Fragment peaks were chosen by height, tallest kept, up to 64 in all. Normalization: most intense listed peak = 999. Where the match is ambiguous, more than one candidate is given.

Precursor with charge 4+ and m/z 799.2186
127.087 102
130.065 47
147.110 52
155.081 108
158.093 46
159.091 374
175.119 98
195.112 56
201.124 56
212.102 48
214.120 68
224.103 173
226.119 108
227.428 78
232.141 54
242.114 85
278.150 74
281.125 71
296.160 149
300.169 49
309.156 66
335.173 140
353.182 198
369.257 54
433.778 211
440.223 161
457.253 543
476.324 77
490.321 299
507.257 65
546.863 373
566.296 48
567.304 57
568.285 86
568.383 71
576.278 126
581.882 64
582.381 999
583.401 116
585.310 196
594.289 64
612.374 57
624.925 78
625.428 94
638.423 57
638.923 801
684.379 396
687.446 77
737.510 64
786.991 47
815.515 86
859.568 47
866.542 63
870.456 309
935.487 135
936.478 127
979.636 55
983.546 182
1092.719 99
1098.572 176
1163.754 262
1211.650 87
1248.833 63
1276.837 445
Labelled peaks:
y1: 175.12
y2: 232.14
y4: 457.25
y5: 585.31
y6: 684.38
y7: 870.46
y8: 983.55
y9: 1098.57
y10: 1211.65
b1: 737.51
b1(2+): 369.26
b2: 866.54
b2(2+): 433.78
b3: 979.64
b3(2+): 490.32
b4: 1092.72
b4(2+): 546.86
b5: 1163.75
b5(2+): 582.38
b6: 1276.84
b6(2+): 638.92
b7(2+): 687.45
y1-NH3: 158.09
y4-NH3: 440.22
y5-NH3: 568.29
internal GP-CO: 127.09
internal GP: 155.08
internal PP: 195.11
internal SL: 201.12
internal GPG: 212.10
internal PGS-H2O: 224.10
internal QP: 226.12
internal PGS: 242.11
internal PPT-H2O: 278.15
internal PPT: 296.16
internal LW: 300.17
internal PPTG: 353.18
internal PPTGPG: 507.26
imm(W): 159.09
Top candidate: [iTRAQ8plex]-K[iTRAQ8plex]EILALPPTGPGSLLDLWVQPQGR
Estimated confidence: 0.99
Modifications: an iTRAQ 8-plex tag on the N-terminus and an iTRAQ 8-plex tag on K1
Elemental formula: C133[13C]14H241N37[15N]2O39
Share of listed intensity explained: 80%

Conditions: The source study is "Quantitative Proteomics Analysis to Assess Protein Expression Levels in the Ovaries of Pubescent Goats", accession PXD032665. Sample from Capra hircus. Sample conditions: strain: Anhui white goat; material: ovary; itraq mix: prepubertal and pubertal ovaries. The digesting enzyme was trypsin. Run on Q Exactive HF.